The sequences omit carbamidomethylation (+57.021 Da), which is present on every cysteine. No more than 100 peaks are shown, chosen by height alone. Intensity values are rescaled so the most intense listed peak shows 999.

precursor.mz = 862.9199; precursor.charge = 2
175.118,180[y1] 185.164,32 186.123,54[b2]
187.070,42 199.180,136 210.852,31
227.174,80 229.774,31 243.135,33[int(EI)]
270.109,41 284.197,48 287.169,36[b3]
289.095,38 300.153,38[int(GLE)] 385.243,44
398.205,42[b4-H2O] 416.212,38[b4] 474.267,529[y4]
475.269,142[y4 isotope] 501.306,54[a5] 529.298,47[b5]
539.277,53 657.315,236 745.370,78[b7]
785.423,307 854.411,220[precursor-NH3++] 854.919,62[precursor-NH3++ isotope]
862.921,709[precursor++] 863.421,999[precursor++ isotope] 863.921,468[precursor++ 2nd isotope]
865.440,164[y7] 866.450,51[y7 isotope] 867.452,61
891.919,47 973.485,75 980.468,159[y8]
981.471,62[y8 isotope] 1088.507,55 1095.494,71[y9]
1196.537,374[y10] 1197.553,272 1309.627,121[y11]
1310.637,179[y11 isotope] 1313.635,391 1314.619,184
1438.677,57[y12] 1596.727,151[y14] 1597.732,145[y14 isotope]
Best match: KGTEITDDYLDGLER
Estimated confidence: near certain, 99%
PTMs: none; Molecular formula: C73H117N19O29; Monoisotopic mass: 1723.8265 Da; Explained intensity: 71%; Protein match: DNA-directed RNA polymerase subunit beta (rpoB, Q51561); Taxon: Pseudomonas aeruginosa; Order not fixed by the main ion series: Y9-D11, G12-E14

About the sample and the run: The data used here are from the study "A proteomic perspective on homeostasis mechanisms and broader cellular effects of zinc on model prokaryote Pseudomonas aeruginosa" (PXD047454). Organism: Pseudomonas aeruginosa PAO1. Recorded for this sample: material: cells; medium: M9 minimal medium; time: 16 h (mid-log phase). For digestion, trypsin was used. What were the spectra measured on? Q Exactive.